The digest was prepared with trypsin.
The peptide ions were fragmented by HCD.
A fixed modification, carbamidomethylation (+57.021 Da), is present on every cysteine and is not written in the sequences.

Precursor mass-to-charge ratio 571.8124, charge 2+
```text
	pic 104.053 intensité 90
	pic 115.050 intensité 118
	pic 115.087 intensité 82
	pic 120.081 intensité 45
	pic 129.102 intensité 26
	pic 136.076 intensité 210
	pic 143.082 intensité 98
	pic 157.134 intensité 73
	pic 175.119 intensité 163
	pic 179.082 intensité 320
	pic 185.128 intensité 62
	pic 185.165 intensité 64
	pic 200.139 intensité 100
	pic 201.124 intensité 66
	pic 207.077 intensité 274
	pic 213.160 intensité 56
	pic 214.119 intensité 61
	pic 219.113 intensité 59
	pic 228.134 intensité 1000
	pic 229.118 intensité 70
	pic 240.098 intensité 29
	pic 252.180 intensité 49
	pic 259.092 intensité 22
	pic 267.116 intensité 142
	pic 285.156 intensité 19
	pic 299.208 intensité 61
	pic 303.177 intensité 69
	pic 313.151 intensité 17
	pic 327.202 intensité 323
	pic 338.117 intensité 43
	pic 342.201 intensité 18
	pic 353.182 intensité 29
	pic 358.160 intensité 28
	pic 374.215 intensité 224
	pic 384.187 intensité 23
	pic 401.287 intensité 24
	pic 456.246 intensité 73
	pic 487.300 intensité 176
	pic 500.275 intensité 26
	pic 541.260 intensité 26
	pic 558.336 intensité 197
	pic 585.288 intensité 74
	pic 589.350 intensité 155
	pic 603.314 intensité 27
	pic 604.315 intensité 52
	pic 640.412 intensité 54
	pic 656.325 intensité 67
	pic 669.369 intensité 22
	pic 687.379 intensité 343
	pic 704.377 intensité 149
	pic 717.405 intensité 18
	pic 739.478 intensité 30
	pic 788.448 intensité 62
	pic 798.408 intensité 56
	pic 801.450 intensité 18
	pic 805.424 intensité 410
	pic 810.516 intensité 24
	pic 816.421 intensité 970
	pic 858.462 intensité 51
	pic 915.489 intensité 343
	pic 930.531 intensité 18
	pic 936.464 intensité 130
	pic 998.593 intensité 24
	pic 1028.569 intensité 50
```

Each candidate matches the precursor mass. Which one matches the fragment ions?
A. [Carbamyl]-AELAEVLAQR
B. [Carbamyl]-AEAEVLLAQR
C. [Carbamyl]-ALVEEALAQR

It is C, [Carbamyl]-ALVEEALAQR.

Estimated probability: 99%
Marked peaks: 175.119 y1; 303.177 y2; 374.215 y3; 487.300 y4; 558.336 y5; 687.379 y6; 816.421 y7; 915.489 y8; 1028.569 y9; 115.050 b1; 228.134 b2; 327.202 b3; 456.246 b4; 585.288 b5; 656.325 b6; 669.369 y6-H2O; 798.408 y7-H2O; 200.139 a2; 299.208 a3; 157.134 internal AL-CO; 185.128 internal AL; 185.165 internal LV-CO; 201.124 internal VE-CO; 213.160 internal LV; 229.118 internal VE; 259.092 internal EE; 342.201 internal LVE; 358.160 internal VEE